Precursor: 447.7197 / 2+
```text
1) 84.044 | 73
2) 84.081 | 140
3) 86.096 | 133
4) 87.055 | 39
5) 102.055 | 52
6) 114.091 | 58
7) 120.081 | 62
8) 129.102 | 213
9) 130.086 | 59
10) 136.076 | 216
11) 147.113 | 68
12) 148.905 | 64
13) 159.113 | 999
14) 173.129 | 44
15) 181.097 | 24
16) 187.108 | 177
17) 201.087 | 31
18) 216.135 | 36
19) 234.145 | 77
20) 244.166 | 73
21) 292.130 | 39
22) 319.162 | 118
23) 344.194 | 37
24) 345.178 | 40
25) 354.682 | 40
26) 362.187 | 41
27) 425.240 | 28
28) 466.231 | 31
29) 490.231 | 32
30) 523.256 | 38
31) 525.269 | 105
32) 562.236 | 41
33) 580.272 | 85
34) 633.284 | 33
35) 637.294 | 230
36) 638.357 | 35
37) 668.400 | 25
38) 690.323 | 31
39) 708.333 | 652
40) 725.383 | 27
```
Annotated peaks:
immonium K-NH3 84.08
immonium F 120.08
y1-H2O 129.10
y1-NH3 130.09
y1 147.11
a2 159.11
b2 187.11
y3 319.16
y4 466.23
y5 523.26
y6 580.27
y7 637.29
y8-H2O 690.32
y8 708.33
Proposed sequence: SVAGGGFGDK
Probability: 99%
Mods: none
Elemental formula: C38H59N11O14
Theoretical neutral mass: 893.4243 Da
Error: +0.6 ppm
Intensity explained: 67%
Observed mass: 893.425 Da

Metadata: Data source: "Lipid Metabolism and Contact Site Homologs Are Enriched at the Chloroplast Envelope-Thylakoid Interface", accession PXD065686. Derived from Lathyrus oleraceus. Digestion protease: trypsin. These spectra were measured on Orbitrap Eclipse.